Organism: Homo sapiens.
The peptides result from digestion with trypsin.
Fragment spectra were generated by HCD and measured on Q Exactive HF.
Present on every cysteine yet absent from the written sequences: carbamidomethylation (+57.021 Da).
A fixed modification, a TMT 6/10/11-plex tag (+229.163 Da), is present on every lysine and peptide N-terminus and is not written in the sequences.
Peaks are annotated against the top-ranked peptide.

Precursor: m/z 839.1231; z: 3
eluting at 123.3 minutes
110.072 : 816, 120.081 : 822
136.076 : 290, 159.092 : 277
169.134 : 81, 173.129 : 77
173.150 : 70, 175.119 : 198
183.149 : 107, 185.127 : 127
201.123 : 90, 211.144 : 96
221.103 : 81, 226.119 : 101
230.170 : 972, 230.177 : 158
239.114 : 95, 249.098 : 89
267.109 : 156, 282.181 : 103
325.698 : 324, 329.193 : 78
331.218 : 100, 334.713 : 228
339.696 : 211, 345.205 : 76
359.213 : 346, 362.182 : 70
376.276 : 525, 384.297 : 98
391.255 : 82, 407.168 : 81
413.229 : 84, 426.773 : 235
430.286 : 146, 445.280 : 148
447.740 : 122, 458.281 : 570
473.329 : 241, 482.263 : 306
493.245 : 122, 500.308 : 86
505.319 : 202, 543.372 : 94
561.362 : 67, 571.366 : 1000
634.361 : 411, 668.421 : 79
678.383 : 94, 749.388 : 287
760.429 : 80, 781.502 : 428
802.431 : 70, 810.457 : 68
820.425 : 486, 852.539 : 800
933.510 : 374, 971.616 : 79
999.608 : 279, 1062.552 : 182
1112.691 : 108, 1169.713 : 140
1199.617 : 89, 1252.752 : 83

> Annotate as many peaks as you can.
376.276 → y(1) +K
505.319 → y(2) +E
634.361 → y(3) +E
749.388 → y(4) +D
820.425 → y(5) +A
933.510 → y(6) +I
1062.552 → y(7) +E
1199.617 → y(8) +H
359.213 → b(1) +E
458.281 → b(2) +V
571.366 → b(3) +L
668.421 → b(4) +P
781.502 → b(5) +L
852.539 → b(6) +A
999.608 → b(7) +F
1112.691 → b(8) +L
1169.713 → b(9) +G
1252.752 → b(10)-64
331.218 → a(1)
430.286 → a(2)
543.372 → a(3)
971.616 → a(7)
183.149 → int(LP-28)
185.127 → int(LA)
211.144 → int(LP)
239.114 → int(HE-28)
249.098 → int(HE-18)
267.109 → int(HE)
282.181 → int(PLA)
445.280 → int(LAFL)
110.072 → imm. H
120.081 → imm. F
230.170 → intact tag

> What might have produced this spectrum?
{"EVLPLAFLGM(ox)HEIADEEK": "99%"}

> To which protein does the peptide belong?
Proteasome adapter and scaffold protein ECM29 (ECPAS, Q5VYK3), residues 1480 to 1497.

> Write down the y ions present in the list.
y1, y2, y3, y4, y5, y6, y7 and y8.

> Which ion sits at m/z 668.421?
m/z 668.421 is b(4): the first 4 residues (EVLP), charge 1+.